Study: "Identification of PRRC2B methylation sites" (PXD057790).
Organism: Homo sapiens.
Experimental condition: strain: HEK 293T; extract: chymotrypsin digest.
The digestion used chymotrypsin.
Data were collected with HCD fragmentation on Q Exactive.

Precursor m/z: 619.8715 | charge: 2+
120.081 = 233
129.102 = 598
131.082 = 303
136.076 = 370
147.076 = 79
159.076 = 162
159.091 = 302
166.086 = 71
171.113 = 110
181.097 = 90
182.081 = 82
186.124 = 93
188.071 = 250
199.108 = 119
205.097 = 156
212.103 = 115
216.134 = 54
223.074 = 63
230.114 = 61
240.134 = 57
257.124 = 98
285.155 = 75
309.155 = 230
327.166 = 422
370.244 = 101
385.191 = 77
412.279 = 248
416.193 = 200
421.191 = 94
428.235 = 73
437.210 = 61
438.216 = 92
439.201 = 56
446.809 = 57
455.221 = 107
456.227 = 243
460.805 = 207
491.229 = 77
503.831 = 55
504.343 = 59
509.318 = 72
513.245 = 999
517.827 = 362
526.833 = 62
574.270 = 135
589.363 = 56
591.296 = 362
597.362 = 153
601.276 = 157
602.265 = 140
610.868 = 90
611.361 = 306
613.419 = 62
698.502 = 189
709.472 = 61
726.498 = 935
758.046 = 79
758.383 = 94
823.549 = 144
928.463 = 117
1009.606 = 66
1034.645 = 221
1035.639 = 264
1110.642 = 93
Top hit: KTKRVLPPNW
How sure: almost certain
Mods: none; Calculated monoisotopic mass: 1237.7295 Da; Error: -0.9 ppm; Cleavages seen: 6 of 9; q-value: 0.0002; Taxon: Homo sapiens; Precursor neutral mass: 1237.728 Da
Peak labels: y1 at 205.10, y3 at 416.19, y4 at 513.25, y9 at 1110.64, b5 at 613.42, b6 at 726.50, b7 at 823.55, b7^2 at 412.28, b8^2 at 460.81, b9 at 1034.65, b9^2 at 517.83, b6-NH3 at 709.47, b9-NH3^2 at 509.32, a6 at 698.50, prec-H2O^2 at 610.87, prec-NH3^2 at 611.36, internal-PN at 212.10, internal-PPN at 309.16, Imm-W at 159.09